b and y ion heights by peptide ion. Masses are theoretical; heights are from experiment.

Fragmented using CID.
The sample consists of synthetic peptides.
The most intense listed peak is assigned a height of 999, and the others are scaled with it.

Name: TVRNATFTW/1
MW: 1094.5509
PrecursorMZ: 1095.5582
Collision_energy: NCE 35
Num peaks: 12
357.224 215 b(3)
453.213 126 y(3)
471.267 215 b(4)
542.305 126 b(5)
554.261 101 y(4)
625.298 76 y(5)
643.352 152 b(6)
739.341 38 y(6)
790.421 544 b(7)
891.468 999 b(8)
895.442 392 y(7)
994.510 278 y(8)

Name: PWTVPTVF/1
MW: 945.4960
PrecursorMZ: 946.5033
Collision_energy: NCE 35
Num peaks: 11
284.139 40 b(2)
366.202 10 y(3)
385.187 100 b(3)
463.255 769 y(4)
484.255 280 b(4)
562.324 30 y(5)
581.308 50 b(5)
663.371 20 y(6)
682.356 80 b(6)
781.424 999 b(7)
849.451 10 y(7)

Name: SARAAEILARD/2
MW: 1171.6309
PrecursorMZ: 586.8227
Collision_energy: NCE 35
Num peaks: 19
290.146 28 y(2)
315.178 125 b(3)
358.701 28 y(6)^2
361.183 55 y(3)
386.215 55 b(4)
406.735 14 b(8)^2
429.738 97 y(8)^2
442.253 14 b(9)^2
457.252 208 b(5)
474.267 125 y(4)
507.788 83 y(9)^2
520.304 999 b(10)^2
543.307 55 y(10)^2
699.378 264 b(7)
716.394 153 y(6)
787.431 222 y(7)
812.462 278 b(8)
858.468 416 y(8)
883.500 236 b(9)

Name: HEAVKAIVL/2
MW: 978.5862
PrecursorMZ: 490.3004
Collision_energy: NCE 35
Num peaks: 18
219.111 29 b(4)^2
231.170 279 y(2)
267.109 455 b(2)
318.677 44 b(6)^2
338.146 88 b(3)
344.254 29 y(3)
375.219 264 b(7)^2
415.292 147 y(4)
424.753 999 b(8)^2
437.214 323 b(4)
543.386 103 y(5)
565.309 162 b(5)
636.346 88 b(6)
642.455 118 y(6)
713.492 602 y(7)
749.430 441 b(7)
842.535 250 y(8)
848.499 88 b(8)

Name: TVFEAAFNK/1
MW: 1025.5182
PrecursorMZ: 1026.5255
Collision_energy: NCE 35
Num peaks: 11
348.192 500 b(3)
408.224 609 y(3)
477.234 109 b(4)
479.261 609 y(4)
548.271 219 b(5)
550.298 765 y(5)
619.309 484 b(6)
679.341 359 y(6)
766.377 328 b(7)
826.409 999 y(7)
880.420 109 b(8)

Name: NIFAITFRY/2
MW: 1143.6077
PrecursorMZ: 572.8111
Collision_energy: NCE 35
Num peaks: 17
182.081 120 y(1)
228.134 280 b(2)
338.182 70 y(2)
375.203 270 b(3)
446.240 250 b(4)
459.248 150 y(7)^2
482.274 699 b(8)^2
485.251 270 y(3)
515.790 40 y(8)^2
559.324 250 b(5)
586.298 470 y(4)
660.372 150 b(6)
699.382 330 y(5)
770.420 340 y(6)
807.440 20 b(7)
917.488 999 y(7)
963.541 260 b(8)

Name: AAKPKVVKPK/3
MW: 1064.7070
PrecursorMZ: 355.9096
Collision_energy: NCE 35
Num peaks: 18
143.081 40 b(2)
147.113 10 y(1)
236.168 20 y(4)^2
244.166 30 y(2)
248.666 70 b(5)^2
285.702 120 y(5)^2
298.200 60 b(6)^2
347.734 90 b(7)^2
349.750 999 y(6)^2
372.261 40 y(3)
398.276 60 y(7)^2
411.782 110 b(8)^2
460.308 50 b(9)^2
462.324 140 y(8)^2
471.329 90 y(4)
496.324 90 b(5)
497.842 120 y(9)^2
570.397 30 y(5)

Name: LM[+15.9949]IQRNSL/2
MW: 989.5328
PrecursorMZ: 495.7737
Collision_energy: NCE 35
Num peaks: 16
219.134 50 y(2)
261.127 370 b(2)
333.177 30 y(3)
365.714 130 y(6)^2
374.211 200 b(3)
386.710 90 b(6)^2
430.226 869 b(7)^2
439.232 180 y(7)^2
489.278 190 y(4)
502.269 30 b(4)
617.337 350 y(5)
658.370 110 b(5)
730.421 999 y(6)
772.413 100 b(6)
859.445 80 b(7)
877.456 60 y(7)

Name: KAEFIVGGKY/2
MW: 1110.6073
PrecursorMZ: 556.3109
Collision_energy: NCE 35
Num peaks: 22
182.081 460 y(1)
200.139 20 b(2)
295.171 40 b(5)^2
310.176 150 y(2)
329.182 130 b(3)
373.216 10 b(7)^2
392.224 30 y(7)^2
401.727 60 b(8)^2
424.219 220 y(4)
456.745 110 y(8)^2
465.774 260 b(9)^2
476.250 10 b(4)
492.263 20 y(9)^2
523.287 20 y(5)
636.372 20 y(6)
688.403 490 b(6)
745.424 20 b(7)
783.440 190 y(7)
802.446 250 b(8)
912.483 40 y(8)
930.541 999 b(9)
983.520 10 y(9)

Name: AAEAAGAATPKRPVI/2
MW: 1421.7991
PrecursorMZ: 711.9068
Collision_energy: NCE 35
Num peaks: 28
272.124 110 b(3)
328.223 100 y(3)
343.161 120 b(4)
405.763 10 y(7)^2
414.198 100 b(5)
471.220 110 b(6)
476.801 40 y(9)^2
484.324 320 y(4)
505.311 300 y(10)^2
540.830 290 y(11)^2
542.257 250 b(7)
548.299 120 b(12)^2
576.348 609 y(12)^2
596.825 200 b(13)^2
612.419 70 y(5)
613.294 230 b(8)
640.870 360 y(13)^2
646.359 320 b(14)^2
676.388 100 y(14)^2
810.520 889 y(7)
811.394 290 b(10)
881.557 999 y(8)
939.489 20 b(11)
952.594 290 y(9)
1009.615 949 y(10)
1080.652 280 y(11)
1095.591 370 b(12)
1151.690 80 y(12)

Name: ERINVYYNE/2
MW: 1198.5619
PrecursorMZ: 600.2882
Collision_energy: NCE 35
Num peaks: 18
262.103 300 y(2)
286.151 50 b(2)
388.208 10 b(6)^2
399.235 130 b(3)
425.167 410 y(3)
469.740 130 b(7)^2
513.278 120 b(4)
526.762 320 b(8)^2
535.767 100 y(8)^2
588.230 769 y(4)
612.346 999 b(5)
687.298 80 y(5)
775.410 639 b(6)
801.341 120 y(6)
914.425 70 y(7)
938.473 659 b(7)
1052.516 210 b(8)
1070.526 10 y(8)

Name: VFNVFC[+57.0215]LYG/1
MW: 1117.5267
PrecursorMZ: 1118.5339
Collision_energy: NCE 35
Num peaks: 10
361.187 20 b(3)
460.255 20 b(4)
512.217 30 y(4)
607.324 60 b(5)
659.286 50 y(5)
758.354 10 y(6)
767.354 110 b(6)
872.397 30 y(7)
880.439 420 b(7)
1043.502 999 b(8)